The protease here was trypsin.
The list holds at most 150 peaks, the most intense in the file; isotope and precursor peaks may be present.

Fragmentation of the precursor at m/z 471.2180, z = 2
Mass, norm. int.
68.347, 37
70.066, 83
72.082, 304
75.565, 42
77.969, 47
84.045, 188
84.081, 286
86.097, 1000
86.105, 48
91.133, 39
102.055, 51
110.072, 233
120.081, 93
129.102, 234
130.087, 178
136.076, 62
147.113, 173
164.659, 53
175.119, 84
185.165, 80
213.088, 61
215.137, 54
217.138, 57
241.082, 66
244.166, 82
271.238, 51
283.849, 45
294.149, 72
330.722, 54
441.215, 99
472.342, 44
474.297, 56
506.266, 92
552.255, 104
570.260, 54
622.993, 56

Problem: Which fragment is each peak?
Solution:
| m/z | ion |
|---|---|
| 147.113 | y1 +K |
| 294.149 | y2 +M[Oxidation] |
| 441.215 | y3 +F |
| 570.260 | y4 +E |
| 129.102 | y1-H2O |
| 130.087 | y1-NH3 |
| 552.255 | y4-H2O |
| 241.082 | b2-H2O |
| 102.055 | a1 |
| 84.045 | immonium E-H2O |
| 84.081 | immonium K-NH3 |
| 86.097 | immonium L/I |
| 120.081 | immonium F |

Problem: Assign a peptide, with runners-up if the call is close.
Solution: EEIEFM[Oxidation]K (confidence 99%)

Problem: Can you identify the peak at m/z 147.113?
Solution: The identity of the m/z 147.113 peak is y1: the last residue (K), charge 1+.